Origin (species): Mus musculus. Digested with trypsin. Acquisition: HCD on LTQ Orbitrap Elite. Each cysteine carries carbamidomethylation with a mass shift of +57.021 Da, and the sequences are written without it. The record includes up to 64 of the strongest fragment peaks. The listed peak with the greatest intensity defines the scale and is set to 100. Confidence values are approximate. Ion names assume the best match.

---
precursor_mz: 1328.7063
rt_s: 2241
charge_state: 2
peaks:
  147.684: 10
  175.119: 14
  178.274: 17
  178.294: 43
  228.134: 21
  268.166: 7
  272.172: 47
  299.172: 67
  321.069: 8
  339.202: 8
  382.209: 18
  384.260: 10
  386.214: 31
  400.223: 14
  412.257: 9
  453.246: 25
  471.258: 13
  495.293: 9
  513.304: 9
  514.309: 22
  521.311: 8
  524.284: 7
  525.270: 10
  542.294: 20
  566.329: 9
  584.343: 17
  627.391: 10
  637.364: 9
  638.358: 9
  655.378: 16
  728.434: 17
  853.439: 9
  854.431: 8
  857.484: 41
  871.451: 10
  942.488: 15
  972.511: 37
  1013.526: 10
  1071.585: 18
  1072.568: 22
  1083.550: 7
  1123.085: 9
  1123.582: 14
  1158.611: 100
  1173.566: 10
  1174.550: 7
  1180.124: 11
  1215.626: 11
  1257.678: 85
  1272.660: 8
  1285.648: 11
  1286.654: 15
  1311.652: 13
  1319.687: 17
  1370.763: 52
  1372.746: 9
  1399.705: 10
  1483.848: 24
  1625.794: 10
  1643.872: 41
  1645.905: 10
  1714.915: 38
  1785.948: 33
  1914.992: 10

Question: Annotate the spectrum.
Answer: y(1) at 175.119, b(2) at 228.134, y(2) at 272.172, b(3) at 299.172, a(4) at 384.260, y(3) at 386.214, b(4) at 412.257, b(5)-H2O at 495.293, b(5) at 513.304, y(4) at 514.309, b(6)-H2O at 566.329, b(6) at 584.343, y(5) at 627.391, b(7)-H2O at 637.364, b(7) at 655.378, y(6) at 728.434, b(9)-H2O at 853.439, b(9)-NH3 at 854.431, y(7) at 857.484, b(9) at 871.451, b(10) at 942.488, y(8) at 972.511, b(11) at 1013.526, y(9) at 1071.585, y(21)²⁺ at 1123.085, y(21)²⁺ M+1 at 1123.582, y(10) at 1158.611, b(12) at 1173.566, y(11) at 1257.678, precursor-H2O²⁺ at 1319.687, y(12) at 1370.763, y(13) at 1483.848, y(14) at 1643.872, y(15) at 1714.915, y(16) at 1785.948, y(17) at 1914.992

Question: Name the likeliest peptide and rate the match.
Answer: INALTAASEAACLIVSVDETIKNPR
Match confidence: confident
Lower-ranked matches: nothing close

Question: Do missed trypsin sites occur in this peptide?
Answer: The sequence shows 1: after K22.

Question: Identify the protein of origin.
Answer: T-complex protein 1 subunit eta (Cct7, P80313), residues 500 to 524.

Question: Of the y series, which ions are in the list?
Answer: y1, y2, y3, y4, y5, y6, y7, y8, y9, y10, y11, y12, y13, y14, y15, y16, y17 and y21.

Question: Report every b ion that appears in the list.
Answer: b2, b3, b4, b5, b6, b7, b9, b10, b11 and b12.